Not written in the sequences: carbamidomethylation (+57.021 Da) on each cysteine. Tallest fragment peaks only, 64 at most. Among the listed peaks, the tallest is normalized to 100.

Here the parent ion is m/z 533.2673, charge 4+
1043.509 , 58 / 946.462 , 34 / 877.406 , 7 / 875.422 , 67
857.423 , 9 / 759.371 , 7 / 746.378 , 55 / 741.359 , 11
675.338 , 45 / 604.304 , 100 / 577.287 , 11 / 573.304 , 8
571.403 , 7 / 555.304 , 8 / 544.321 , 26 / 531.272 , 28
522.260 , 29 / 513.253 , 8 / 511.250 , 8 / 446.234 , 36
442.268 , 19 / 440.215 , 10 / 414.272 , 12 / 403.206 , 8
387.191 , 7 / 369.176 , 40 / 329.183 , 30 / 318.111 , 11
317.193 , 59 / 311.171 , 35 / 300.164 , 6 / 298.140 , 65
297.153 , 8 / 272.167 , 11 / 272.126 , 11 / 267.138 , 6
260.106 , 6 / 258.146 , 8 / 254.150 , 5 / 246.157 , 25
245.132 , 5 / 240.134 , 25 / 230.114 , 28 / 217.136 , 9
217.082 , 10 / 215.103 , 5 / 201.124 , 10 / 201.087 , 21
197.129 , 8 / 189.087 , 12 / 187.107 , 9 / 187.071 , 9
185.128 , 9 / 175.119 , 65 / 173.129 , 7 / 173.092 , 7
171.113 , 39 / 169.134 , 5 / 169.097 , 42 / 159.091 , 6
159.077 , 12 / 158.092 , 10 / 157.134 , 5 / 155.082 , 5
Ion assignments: 175.119 y1, 246.157 y2, 317.193 y3, 446.234 y4, 267.138 y5++, 604.304 y6, 675.338 y7, 746.378 y8, 875.422 y9, 946.462 y10, 1043.509 y11, 522.260 y11++, 171.113 b2, 258.146 b3, 329.183 b4, 442.268 b5, 573.304 b6, 759.371 b8, 158.092 y1-NH3, 300.164 y3-NH3, 857.423 y9-H2O, 513.253 y11-H2O++, 577.287 y12-H2O++, 240.134 b3-H2O, 311.171 b4-H2O, 555.304 b6-H2O, 741.359 b8-H2O, 414.272 a5, 157.134 internal-AL-CO, 159.077 internal-SA, 169.097 internal-PA, 173.092 internal-AE-CO, 173.129 internal-LS-CO, 185.128 internal-AL, 187.071 internal-AD, 187.107 internal-DV-CO, 189.087 internal-SE-CO, 201.087 internal-AE, 201.124 internal-LS, 215.103 internal-DV, 217.082 internal-SE, 217.136 internal-LM-CO, 230.114 internal-TQ, 245.132 internal-LM, 272.126 internal-AEA, 298.140 internal-PAE, 318.111 internal-MAD, 369.176 internal-PAEA, 387.191 internal-ADVT, 440.215 internal-PAEAA, 511.250 internal-PAEAAA
Sequences that fit:
  GLSALMADVTQPAEAAASEAAR, 99%
Chemical formula: C88H148N26O33S | Calculated monoisotopic mass: 2129.0423 Da | Share of listed intensity explained: 90% | Cleavages seen: 17 of 21 | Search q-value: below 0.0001 | From protein: Chromosome partitioning protein parB (parB, Q5LWG0) | Location: 12-33 | Observed mass: 2129.040 Da

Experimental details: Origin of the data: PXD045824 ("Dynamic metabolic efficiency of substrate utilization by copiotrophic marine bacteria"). Species in the dataset: Alteromonas macleodii and Ruegeria pomeroyi DSS-3. The sample: strain: DSS-3; material: cells; medium: acetate. The protease here was trypsin. Measured on Orbitrap Fusion.